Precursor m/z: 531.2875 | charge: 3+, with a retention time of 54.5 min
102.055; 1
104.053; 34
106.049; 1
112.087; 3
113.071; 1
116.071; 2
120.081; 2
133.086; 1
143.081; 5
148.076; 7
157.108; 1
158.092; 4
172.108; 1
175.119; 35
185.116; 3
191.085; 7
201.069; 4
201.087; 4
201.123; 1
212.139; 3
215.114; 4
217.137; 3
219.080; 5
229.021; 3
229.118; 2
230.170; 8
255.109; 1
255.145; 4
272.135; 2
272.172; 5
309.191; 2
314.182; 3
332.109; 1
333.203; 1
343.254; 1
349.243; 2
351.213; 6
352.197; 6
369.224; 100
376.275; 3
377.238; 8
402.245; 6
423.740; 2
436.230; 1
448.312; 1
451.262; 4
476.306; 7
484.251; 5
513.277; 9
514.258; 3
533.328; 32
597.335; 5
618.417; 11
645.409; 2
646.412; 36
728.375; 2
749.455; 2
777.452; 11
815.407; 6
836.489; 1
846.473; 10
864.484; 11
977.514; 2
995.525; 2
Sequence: [+229.1629]-FVGLMSMIDPPR
Confidence in the match: 0.99
Mods: a TMT 6/10/11-plex tag on the N-terminus
Chemical formula: C69[13C]4H119N16[15N]O18S2
Calculated mass: 1590.8465 Da
Mass error: -3.7 ppm
Backbone bonds with an ion: 11 of 11
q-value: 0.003
Stretches of unproven order: none
Annotation:
104.053 imm M
112.087 imm R-NH3
120.081 imm F
157.108 y1-H2O
158.092 y1-NH3
175.119 y1
185.116 y3++
191.085 MS-CO internal
201.069 MS-H2O internal
201.123 ID-CO internal
219.080 MS internal
229.118 ID internal
230.170 intact tag
255.145 y2-NH3
272.172 y2
349.243 a1
351.213 y3-H2O
352.197 y3-NH3
369.224 y3
377.238 b1
448.312 a2
476.306 b2
484.251 y4
533.328 b3
597.335 y5
618.417 a4
646.412 b4
728.375 y6
749.455 a5
777.452 b5
815.407 y7
836.489 a6
846.473 b6-H2O
864.484 b6
977.514 b7-H2O
995.525 b7

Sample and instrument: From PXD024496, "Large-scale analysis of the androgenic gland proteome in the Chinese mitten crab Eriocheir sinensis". Derived from Eriocheir sinensis. Conditions of this sample: material: androgenic gland. Digested with trypsin. Mass spectrometer: Q Exactive HF. Fragmentation method: HCD.